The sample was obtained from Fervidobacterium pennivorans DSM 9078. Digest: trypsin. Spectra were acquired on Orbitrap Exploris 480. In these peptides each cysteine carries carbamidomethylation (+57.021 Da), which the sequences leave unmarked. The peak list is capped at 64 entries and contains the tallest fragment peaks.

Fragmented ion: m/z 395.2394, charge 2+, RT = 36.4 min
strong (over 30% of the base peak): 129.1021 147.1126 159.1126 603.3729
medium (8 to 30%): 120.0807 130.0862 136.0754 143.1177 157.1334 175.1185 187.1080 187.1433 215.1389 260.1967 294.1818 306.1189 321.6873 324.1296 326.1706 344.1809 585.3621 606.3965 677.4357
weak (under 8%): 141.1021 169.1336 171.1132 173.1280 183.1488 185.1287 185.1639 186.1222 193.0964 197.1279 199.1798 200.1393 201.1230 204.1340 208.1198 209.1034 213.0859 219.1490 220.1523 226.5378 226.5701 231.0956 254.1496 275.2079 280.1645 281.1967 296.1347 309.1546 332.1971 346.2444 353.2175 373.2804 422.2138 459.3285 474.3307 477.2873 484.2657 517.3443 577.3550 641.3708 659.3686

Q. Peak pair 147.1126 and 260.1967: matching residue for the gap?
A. Spacing 113.0841 -> leucine or isoleucine (L/I), residue mass 113.0841.

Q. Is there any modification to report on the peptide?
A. Modifications to report: none.

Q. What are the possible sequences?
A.
* SVETLIK (prob. 0.98)

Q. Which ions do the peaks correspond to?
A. 147.1126 is y1 +K | 260.1967 is y2 +I | 373.2804 is y3 +L | 474.3307 is y4 +T | 603.3729 is y5 +E | 187.1080 is b2 +SV | 129.1021 is y1-H2O | 130.0862 is y1-NH3 | 585.3621 is y5-H2O | 159.1126 is a2 | 326.1706 is ETL-H2O internal | 344.1809 is ETL internal